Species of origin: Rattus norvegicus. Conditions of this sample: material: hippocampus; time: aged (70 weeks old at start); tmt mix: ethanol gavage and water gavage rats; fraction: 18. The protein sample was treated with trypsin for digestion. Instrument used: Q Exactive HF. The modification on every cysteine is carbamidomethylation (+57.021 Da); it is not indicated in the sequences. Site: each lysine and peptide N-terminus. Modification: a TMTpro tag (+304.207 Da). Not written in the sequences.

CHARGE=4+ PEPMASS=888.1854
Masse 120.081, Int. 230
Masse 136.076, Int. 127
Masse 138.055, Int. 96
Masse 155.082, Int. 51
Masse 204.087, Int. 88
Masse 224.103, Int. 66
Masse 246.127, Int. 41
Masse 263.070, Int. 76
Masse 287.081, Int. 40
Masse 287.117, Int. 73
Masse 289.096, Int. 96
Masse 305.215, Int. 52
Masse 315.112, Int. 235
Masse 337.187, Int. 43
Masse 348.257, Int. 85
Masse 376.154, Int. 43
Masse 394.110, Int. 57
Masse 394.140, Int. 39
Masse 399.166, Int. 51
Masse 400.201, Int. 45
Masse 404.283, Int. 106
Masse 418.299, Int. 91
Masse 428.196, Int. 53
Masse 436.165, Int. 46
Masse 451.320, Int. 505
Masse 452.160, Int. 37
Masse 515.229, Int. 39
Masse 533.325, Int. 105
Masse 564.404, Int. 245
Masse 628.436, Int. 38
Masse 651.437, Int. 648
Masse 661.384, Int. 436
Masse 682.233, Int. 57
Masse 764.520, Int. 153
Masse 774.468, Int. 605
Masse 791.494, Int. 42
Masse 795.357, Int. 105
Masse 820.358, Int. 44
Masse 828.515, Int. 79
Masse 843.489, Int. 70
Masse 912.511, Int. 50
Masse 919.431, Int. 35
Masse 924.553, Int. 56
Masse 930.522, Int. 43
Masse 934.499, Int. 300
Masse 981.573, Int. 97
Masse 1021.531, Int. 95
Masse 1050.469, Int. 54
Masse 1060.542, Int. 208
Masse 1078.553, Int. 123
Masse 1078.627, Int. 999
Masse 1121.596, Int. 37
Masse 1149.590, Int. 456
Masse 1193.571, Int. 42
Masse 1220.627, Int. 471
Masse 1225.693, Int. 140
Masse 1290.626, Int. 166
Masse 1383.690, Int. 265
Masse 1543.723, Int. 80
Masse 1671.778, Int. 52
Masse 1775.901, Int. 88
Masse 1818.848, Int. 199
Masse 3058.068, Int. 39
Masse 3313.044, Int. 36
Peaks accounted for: 451.320 [y1], 564.404 [y2], 651.437 [y3], 764.520 [y4], 924.553 [y5], 981.573 [y6], 1078.627 [y7], 1225.693 [y8], 404.283 [b1], 533.325 [b2], 661.384 [b3], 774.468 [b4], 934.499 [b5], 1021.531 [b6], 1078.553 [b7], 1149.590 [b8], 1220.627 [b9], 1383.690 [b10], 1543.723 [b11], 1671.778 [b12], 1818.848 [b13], 1060.542 [b7-H2O], 1121.596 [a8], 155.082 [internal PG], 263.070 [internal DM[Oxidation]], 289.096 [internal CQ], 315.112 [internal PGC], 376.154 [internal DM[Oxidation]L], 394.110 [internal MDM[Oxidation]], 394.140 [internal FMD], 428.196 [internal PGCI], 436.165 [internal CQF], 452.160 [internal YCQ], 515.229 [internal PGCIS], 120.081 [imm F], 136.076 [imm Y], 305.215 [tag ion]
Candidate peptides: {"VEQLCSGAAYCQFMDM[Oxidation]LFPGCISLK": "low", "VEQLCSGAAYCQFM[Oxidation]DMLFPGCISLK": "low"}
The doubt is over which residue is modified.